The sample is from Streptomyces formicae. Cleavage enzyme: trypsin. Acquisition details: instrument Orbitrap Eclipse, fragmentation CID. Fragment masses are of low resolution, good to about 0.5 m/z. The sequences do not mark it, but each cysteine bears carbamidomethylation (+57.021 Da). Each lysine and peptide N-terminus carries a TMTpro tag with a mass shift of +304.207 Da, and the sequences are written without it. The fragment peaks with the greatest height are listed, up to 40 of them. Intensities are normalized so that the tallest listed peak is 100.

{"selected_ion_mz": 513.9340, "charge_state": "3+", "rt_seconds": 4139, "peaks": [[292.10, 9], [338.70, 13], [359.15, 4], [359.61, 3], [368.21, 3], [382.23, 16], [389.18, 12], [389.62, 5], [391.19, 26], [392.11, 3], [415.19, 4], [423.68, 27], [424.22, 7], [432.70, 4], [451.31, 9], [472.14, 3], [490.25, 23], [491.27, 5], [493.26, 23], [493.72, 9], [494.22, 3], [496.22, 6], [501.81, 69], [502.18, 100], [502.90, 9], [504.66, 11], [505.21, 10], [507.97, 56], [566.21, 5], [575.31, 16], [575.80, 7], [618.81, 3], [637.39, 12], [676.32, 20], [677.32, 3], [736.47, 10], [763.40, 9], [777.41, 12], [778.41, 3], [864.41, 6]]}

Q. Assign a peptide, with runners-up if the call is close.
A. WNGTTWVSER (near certain, 99%)

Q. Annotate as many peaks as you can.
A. y3 at 391.19, y4 at 490.25, y5 at 676.32, y5 2+ at 338.70, y6 at 777.41, y6 2+ at 389.18, b4 at 763.40, b4 2+ at 382.23, b5 at 864.41, b5 2+ at 432.70, b7 2+ at 575.31, b8 2+ at 618.81, b5-H2O 2+ at 423.68, p-H2O 3+ at 507.97, y3 isotope at 392.11, y5 isotope at 677.32, y6 isotope at 778.41

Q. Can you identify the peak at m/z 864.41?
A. The ion b5 accounts for m/z 864.41: the first 5 residues (WNGTT), charge 1+.

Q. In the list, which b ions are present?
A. b4, b5, b7 and b8.

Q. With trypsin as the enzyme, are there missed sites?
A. No missed sites.